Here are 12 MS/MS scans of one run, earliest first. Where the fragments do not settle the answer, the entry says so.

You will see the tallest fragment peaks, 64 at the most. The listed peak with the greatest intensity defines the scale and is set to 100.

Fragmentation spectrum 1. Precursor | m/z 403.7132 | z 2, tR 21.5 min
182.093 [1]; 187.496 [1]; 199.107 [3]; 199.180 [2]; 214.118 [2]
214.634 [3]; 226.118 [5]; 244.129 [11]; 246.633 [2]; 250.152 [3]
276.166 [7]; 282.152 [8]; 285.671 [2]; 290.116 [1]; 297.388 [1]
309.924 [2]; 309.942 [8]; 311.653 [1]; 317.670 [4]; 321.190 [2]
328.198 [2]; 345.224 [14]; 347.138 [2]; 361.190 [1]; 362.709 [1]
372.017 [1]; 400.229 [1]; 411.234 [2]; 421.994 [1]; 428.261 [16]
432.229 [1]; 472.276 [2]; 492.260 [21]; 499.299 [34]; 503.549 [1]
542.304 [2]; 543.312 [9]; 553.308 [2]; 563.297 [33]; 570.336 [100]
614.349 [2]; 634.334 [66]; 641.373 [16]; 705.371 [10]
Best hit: TAAAM[+15.9949]GIR 99%
Monoisotopic mass: 805.4116 Da | Intensity explained: 87% | From protein: Acetyl-CoA hydrolase (CTHT_0015140, G0S1X1)
Peaks accounted for: AAA internal (214.118), y4-CH4SO++ (214.634), b3-H2O (226.118), b3 (244.129), y4++ (246.633), y5-CH4SO++ (250.152), y5++ (282.152), y6-CH4SO++ (285.671), AAM[+15.9949] internal (290.116), y6++ (317.670), y3-NH3 (328.198), y3 (345.224), AAM[+15.9949]G internal (347.138), y4-CH4SO (428.261), y4 (492.260), y5-CH4SO (499.299), y5 (563.297), y6-CH4SO (570.336), y6 (634.334), y7-CH4SO (641.373), y7 (705.371)

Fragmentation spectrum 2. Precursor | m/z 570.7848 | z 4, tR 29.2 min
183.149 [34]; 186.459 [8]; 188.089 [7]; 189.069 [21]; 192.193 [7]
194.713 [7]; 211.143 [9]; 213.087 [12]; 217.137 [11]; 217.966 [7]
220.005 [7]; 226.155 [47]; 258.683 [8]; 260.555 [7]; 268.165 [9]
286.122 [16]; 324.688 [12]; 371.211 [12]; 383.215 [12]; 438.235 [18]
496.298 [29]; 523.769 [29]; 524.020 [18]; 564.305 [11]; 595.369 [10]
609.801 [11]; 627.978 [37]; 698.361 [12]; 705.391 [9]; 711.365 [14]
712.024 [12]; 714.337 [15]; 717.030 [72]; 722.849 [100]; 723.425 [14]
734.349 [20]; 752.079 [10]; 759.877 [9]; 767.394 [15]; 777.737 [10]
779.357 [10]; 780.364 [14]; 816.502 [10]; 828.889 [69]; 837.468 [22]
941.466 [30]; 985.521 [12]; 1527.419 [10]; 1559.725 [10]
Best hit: MGPLPKPDPEDEHNQVLAHR 99%
Monoisotopic mass: 2279.1117 Da | Intensity explained: 73% | From protein: THIF-type NAD/FAD binding fold domain-containing protein (CTHT_0014830, G0S1U3)
Peaks accounted for: PL-CO internal (183.149), b2 (189.069), PL internal (211.143), PD internal (213.087), PK internal (226.155), GPL internal (268.165), b3 (286.122), y3 (383.215), PKPD internal (438.235), y4 (496.298), y18++++ (523.769), y18++++ isotope (524.020), y5 (595.369), y10++ (609.801), y16+++ (627.978), y12-NH3++ (714.337), y19+++ (717.030), y12++ (722.849), y6 (723.425), b14++ (779.357), y13++ (780.364), y14++ (828.889), y7 (837.468), y16++ (941.466), y13 (1559.725)

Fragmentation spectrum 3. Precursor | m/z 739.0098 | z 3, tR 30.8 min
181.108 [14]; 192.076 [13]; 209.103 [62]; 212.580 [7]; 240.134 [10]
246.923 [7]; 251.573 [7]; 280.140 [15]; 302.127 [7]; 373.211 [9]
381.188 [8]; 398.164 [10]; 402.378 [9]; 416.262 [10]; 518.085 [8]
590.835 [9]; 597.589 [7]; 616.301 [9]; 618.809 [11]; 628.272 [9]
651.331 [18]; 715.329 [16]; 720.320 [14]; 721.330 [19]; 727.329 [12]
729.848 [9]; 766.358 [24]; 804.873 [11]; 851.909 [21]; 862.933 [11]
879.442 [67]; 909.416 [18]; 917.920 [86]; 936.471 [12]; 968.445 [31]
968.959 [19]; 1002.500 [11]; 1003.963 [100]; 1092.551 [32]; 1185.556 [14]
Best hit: AHATPEEQDAAREEWFATR 90%
Monoisotopic mass: 2214.0090 Da | Intensity explained: 45% | From protein: COX assembly mitochondrial protein (CTHT_0060600, G0SF29)
Peaks accounted for: a2 (181.108), b2 (209.103), b3 (280.140), b4 (381.188), y10++ (618.809), y18+++ (715.329), y13++ (804.873), y15++ (917.920), y16++ (968.445), y17++ (1003.963)
Probably co-isolated: VSAQNVLDTTSGSAK/2 at m/z 739.38, with y7 (651.331), y8 (766.358), y9 (879.442), y11 (1092.551)

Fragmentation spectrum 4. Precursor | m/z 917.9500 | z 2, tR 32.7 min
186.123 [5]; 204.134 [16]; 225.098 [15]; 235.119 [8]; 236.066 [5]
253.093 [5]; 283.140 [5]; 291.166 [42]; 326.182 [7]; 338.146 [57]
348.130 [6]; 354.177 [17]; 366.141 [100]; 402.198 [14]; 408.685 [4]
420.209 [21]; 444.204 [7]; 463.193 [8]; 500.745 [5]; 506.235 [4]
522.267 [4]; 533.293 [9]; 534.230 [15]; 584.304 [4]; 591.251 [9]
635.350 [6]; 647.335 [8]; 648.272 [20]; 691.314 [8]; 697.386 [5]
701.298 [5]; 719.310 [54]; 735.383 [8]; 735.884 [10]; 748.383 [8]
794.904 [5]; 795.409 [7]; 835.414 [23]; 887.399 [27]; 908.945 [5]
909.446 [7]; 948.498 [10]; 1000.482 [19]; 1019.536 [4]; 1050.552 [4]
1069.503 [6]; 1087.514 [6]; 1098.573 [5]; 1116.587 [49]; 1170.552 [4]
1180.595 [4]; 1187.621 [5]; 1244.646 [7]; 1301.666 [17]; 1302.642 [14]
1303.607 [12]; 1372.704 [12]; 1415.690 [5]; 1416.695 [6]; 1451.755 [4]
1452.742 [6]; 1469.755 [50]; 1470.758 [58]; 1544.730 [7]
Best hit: [+42.0106]-ADHPAGGAPALSTNIESGK 99%
Monoisotopic mass: 1833.8857 Da | Intensity explained: 93% | From protein: Plasma membrane ATPase (CTHT_0008510, G0S027)
Peaks accounted for: y2-H2O (186.123), y2 (204.134), DH-CO internal (225.098), HP internal (235.119), DH internal (253.093), PAGG internal (283.140), y3 (291.166), a3 (338.146), b3-H2O (348.130), PAGGA internal (354.177), b3 (366.141), y4-H2O (402.198), b9++ (408.685), y4 (420.209), b10++ (444.204), b4 (463.193), b11++ (500.745), a5 (506.235), y5 (533.293), b5 (534.230), PALSTN internal (584.304), b6 (591.251), y6 (647.335), b7 (648.272), a8 (691.314), b8-H2O (701.298), b8 (719.310), y16++ (735.383), y16++ isotope (735.884), y7 (748.383), y17-H2O++ (794.904), y17-H2O++ isotope (795.409), y8 (835.414), b10 (887.399), precursor-H2O++ (908.945), precursor-H2O++ isotope (909.446), y9 (948.498), b11 (1000.482), y10 (1019.536), b12-H2O (1069.503), b12 (1087.514), y11-H2O (1098.573), y11 (1116.587), b13-H2O (1170.552), y12 (1187.621), y13 (1244.646), y14 (1301.666), y15 (1372.704), b15 (1415.690), b15 isotope (1416.695), y16-H2O (1451.755), y16-NH3 (1452.742), y16 (1469.755), y16 isotope (1470.758), b16 (1544.730)

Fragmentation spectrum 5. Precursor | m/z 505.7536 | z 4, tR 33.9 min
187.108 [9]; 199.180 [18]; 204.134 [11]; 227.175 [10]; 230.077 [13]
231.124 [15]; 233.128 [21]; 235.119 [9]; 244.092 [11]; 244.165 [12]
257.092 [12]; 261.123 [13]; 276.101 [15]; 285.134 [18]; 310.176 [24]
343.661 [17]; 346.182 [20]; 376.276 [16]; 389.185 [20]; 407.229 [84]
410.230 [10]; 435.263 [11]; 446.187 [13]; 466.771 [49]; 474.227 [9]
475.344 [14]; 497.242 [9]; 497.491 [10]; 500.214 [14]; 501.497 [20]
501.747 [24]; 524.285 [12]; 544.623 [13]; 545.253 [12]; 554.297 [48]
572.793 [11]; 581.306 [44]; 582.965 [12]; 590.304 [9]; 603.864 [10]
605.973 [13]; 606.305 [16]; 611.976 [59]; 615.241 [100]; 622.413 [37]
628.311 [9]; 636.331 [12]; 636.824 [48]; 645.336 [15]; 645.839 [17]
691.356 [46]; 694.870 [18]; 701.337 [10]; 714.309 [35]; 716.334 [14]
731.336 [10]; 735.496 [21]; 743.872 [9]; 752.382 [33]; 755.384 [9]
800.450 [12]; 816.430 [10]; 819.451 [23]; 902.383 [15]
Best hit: WSDKDVQNDIKHFPYK 99%
Monoisotopic mass: 2018.9850 Da | Intensity explained: 71% | From protein: Endoplasmic reticulum chaperone BiP (CTHT_0044200, G0S916)
Peaks accounted for: ND internal (230.077), y5+++ (231.124), PY-CO internal (233.128), PY internal (261.123), HF internal (285.134), y2 (310.176), y5++ (346.182), y3 (407.229), y6++ (410.230), SDKD internal (446.187), y7++ (466.771), b4-NH3 (500.214), precursor-NH3++++ (501.497), precursor-NH3++++ isotope (501.747), y8++ (524.285), y13+++ (544.623), HFPY internal (545.253), y4 (554.297), y9-NH3++ (572.793), y9++ (581.306), y14+++ (582.965), y15+++ (611.976), b5-NH3 (615.241), y10-H2O++ (636.331), y10-NH3++ (636.824), y10++ (645.336), y10++ isotope (645.839), y5 (691.356), y11++ (694.870), b6-NH3 (714.309), b6 (731.336), y12-NH3++ (743.872), y12++ (752.382), y13++ (816.430), y6 (819.451)

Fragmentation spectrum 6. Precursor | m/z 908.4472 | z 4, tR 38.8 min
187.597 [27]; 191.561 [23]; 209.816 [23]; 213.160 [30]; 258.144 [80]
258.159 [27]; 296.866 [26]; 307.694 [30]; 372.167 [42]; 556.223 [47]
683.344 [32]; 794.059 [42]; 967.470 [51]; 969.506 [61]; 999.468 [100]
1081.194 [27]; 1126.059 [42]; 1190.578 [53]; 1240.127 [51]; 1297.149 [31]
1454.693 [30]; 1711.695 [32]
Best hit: SFHISLQPQPHRPSEPVPTDEVIPAEEEPEPAA 60%
Peaks accounted for: VI internal (213.160), y3 (258.144), b3 (372.167), PAEEE internal (556.223), b21+++ (794.059), b17++ (969.506), b20++ (1126.059), b21++ (1190.578), b22++ (1240.127), y24++ (1297.149)

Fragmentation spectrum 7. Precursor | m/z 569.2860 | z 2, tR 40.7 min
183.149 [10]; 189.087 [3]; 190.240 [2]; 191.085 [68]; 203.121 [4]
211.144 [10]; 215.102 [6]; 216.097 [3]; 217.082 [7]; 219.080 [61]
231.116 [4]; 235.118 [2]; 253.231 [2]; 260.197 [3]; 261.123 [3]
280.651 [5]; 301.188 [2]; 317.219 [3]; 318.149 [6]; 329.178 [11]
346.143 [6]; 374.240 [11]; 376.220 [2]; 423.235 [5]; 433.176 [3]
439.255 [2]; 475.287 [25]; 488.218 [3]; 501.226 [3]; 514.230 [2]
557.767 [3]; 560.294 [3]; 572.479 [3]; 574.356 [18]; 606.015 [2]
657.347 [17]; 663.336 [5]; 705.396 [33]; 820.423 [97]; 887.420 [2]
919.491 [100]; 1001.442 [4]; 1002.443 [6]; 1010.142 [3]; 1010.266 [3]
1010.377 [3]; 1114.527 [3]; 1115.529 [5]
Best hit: SMVDMVTGGLK 99%
Monoisotopic mass: 1136.5570 Da | Intensity explained: 77% | From protein: peptidyl-tRNA hydrolase (CTHT_0002220, G0RZA0)
Peaks accounted for: a2 (191.085), MV-CO internal (203.121), VD internal (215.102), TGG internal (216.097), b2 (219.080), MV internal (231.116), y2 (260.197), y3 (317.219), b3 (318.149), MVD internal (346.143), y4 (374.240), b4 (433.176), y5 (475.287), y6 (574.356), y7 (705.396), y8 (820.423), y9 (919.491)
Probably co-isolated: TDYPLIDNDPHFTR/3 at m/z 568.61, with b2 (217.082), y3 (423.235), y4 (560.294), y5 (657.347), y8 (1001.442), y9 (1114.527)

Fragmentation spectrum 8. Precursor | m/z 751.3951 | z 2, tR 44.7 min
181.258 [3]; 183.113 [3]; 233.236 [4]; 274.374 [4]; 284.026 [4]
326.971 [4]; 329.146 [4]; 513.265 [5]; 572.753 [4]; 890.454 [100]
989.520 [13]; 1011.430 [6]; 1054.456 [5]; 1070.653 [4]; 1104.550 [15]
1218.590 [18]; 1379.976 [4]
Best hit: IGINDVPYNMLPR 90%
Monoisotopic mass: 1500.7759 Da | Intensity explained: 78% | From protein: Putative rab guanyl-nucleotide exchange factor (CTHT_0000130, G0RXR6)
Peaks accounted for: NDV internal (329.146), b5 (513.265), y7 (890.454), y8 (989.520), y9 (1104.550), y10 (1218.590)

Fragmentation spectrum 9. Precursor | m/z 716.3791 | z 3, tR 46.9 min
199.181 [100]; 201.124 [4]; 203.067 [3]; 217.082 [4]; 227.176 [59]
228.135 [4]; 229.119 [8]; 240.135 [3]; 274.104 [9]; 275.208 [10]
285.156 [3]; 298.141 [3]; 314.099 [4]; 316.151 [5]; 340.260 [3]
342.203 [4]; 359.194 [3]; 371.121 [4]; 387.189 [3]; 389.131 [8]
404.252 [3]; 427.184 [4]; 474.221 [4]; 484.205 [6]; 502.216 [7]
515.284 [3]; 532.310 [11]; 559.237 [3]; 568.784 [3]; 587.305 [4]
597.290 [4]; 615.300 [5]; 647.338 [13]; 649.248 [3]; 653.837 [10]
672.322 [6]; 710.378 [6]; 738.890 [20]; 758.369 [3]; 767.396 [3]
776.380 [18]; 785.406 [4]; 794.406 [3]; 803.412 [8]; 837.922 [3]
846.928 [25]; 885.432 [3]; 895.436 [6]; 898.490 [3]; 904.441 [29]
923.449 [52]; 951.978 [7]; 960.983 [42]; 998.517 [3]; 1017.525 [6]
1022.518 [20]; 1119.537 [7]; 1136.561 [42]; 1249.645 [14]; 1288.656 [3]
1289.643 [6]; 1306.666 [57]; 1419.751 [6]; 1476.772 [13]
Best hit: LLLDSEGLGLNVFEDQEKK 99%
Monoisotopic mass: 2146.1158 Da | Intensity explained: 90% | From protein: Prohibitin (CTHT_0057460, G0SCJ5)
Peaks accounted for: a2 (199.181), LD-CO internal (201.124), DS internal (203.067), SE internal (217.082), b2 (227.176), LN internal (228.135), LD internal (229.119), SEG internal (274.104), y2 (275.208), GLN internal (285.156), LDS-H2O internal (298.141), LDS internal (316.151), b3 (340.260), LLD internal (342.203), SEGL internal (387.189), DSEG internal (389.131), y3 (404.252), y4-NH3 (515.284), y4 (532.310), y9++ (568.784), y5 (647.338), y11++ (653.837), y12++ (710.378), y13++ (738.890), y6-H2O (758.369), y6 (776.380), y14-H2O++ (794.406), y14++ (803.412), y15-H2O++ (837.922), y15++ (846.928), y16-H2O++ (895.436), b9 (898.490), y16++ (904.441), y7 (923.449), y17-H2O++ (951.978), y17++ (960.983), y18++ (1017.525), y8 (1022.518), y9-NH3 (1119.537), y9 (1136.561), y10 (1249.645), y11-H2O (1288.656), y11-NH3 (1289.643), y11 (1306.666), y12 (1419.751), y13 (1476.772)

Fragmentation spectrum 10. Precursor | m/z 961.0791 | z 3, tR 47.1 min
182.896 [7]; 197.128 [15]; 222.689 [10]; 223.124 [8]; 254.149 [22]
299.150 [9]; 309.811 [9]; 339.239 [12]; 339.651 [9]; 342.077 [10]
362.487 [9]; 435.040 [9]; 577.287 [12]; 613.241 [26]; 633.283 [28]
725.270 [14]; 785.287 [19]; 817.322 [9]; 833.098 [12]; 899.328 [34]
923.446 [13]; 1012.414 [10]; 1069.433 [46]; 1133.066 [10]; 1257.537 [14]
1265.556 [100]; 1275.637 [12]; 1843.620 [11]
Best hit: SSPYDAYDQVEFDVPVGINGDC[+57.0215]YDR 90%
Monoisotopic mass: 2880.2185 Da | Intensity explained: 53% | From protein: NADH-ubiquinone oxidoreductase 49 kDa subunit-like protein (CTHT_0057080, G0SCG0)
Peaks accounted for: VP internal (197.128), PVG internal (254.149), y4 (613.241), y11++ (633.283), y6 (785.287), y8 (1012.414), y9 (1069.433), y11 (1265.556)

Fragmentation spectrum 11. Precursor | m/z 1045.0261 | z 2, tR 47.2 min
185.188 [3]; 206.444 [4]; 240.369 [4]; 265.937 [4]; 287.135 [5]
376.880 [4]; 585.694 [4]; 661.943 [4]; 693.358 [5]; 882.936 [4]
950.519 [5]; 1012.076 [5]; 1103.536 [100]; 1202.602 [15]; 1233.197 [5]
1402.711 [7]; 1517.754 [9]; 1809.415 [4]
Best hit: SQAATLDSLVPPTDEFELR 90%
Monoisotopic mass: 2088.0375 Da | Intensity explained: 74% | From protein: MICOS complex subunit MIC12 (CTHT_0051960, G0SDJ0)
Peaks accounted for: b3 (287.135), y5 (693.358), y9 (1103.536), y10 (1202.602), y12 (1402.711), y13 (1517.754)

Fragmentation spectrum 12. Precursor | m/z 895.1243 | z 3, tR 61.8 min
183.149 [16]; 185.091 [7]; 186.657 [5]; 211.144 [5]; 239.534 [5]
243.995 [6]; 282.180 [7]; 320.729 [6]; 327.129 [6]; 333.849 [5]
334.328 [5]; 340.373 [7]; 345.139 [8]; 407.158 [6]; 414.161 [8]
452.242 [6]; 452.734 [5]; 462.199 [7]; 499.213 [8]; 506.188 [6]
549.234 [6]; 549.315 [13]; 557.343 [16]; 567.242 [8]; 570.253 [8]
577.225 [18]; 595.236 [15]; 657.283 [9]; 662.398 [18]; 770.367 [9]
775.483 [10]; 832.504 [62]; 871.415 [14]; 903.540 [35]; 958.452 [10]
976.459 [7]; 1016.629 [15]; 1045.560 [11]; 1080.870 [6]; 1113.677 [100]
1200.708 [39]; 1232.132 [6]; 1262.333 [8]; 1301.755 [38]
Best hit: AASDSYPGSSSTASLTSPLAGLLNFLR 90%
Monoisotopic mass: 2682.3501 Da | Intensity explained: 72% | From protein: DUF676 domain-containing protein (CTHT_0033670, G0S5U7)
Peaks accounted for: PL-CO internal (183.149), SP internal (185.091), PL internal (211.144), PLA internal (282.180), b4-H2O (327.129), b4 (345.139), b5-H2O (414.161), y4 (549.315), y10++ (557.343), a6 (567.242), b6-H2O (577.225), b6 (595.236), y5 (662.398), y6 (775.483), y7 (832.504), y8 (903.540), y9 (1016.629), y10 (1113.677), y11 (1200.708), y12 (1301.755)

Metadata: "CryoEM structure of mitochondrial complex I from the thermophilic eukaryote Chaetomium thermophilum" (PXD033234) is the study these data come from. Material from Thermochaetoides thermophila was analysed. Mitochondrial complex I was purified from the thermophilic fungus Chaetomium thermophilum for a cryo-EM structure study. A single proteomic run checks the protein composition of the purified complex. Sample details: material: purified mitochondrial complex I. Peptides were produced with trypsin as the protease. Run on Orbitrap Fusion Lumos, fragmented with HCD.